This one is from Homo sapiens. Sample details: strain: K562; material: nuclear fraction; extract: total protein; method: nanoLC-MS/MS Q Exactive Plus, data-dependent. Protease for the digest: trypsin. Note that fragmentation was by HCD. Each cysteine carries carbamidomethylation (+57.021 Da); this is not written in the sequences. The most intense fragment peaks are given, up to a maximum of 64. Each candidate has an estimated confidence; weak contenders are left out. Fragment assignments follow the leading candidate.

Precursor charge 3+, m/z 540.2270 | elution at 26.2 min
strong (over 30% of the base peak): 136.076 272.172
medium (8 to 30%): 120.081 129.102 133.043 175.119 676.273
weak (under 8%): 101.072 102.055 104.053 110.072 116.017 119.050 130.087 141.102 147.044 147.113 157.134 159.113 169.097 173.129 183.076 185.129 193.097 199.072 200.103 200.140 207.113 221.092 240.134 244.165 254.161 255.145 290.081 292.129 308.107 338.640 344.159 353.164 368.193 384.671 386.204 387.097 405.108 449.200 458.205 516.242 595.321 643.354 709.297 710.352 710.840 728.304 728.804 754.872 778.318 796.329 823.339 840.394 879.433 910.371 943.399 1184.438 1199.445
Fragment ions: y1 at 175.119 | y2 at 272.172 | y4 at 516.242 | y5 at 676.273 | y5^2 at 338.640 | y6 at 823.339 | y7 at 910.371 | y9 at 1199.445 | y12^2 at 728.304 | b2 at 221.092 | b3 at 292.129 | b6 at 709.297 | b7 at 796.329 | b8 at 943.399 | y2-18 at 254.161 | y2-17 at 255.145 | b7-18 at 778.318 | a2 at 193.097 | int AK at 200.140 | int EC at 290.081 | int FC at 308.107 | int GAKE at 386.204 | int CED-18 at 387.097 | int CED at 405.108 | Imm-E at 102.055 | Imm-F at 120.081 | Imm-C(cam) at 133.043 | Imm-Y at 136.076 | y12^2 13C at 728.804
ID: YGAKECSFCEDPR
Estimated confidence: confident
Competing matches: none
Mods: only the fixed ones; Monoisotopic mass: 1617.6552 Da; Precursor error: +2.5 ppm; Matched intensity: 74%; Protein: PHD finger protein 14 (PHF14, O94880); Protein positions: 436-448; Measured neutral mass: 1617.659 Da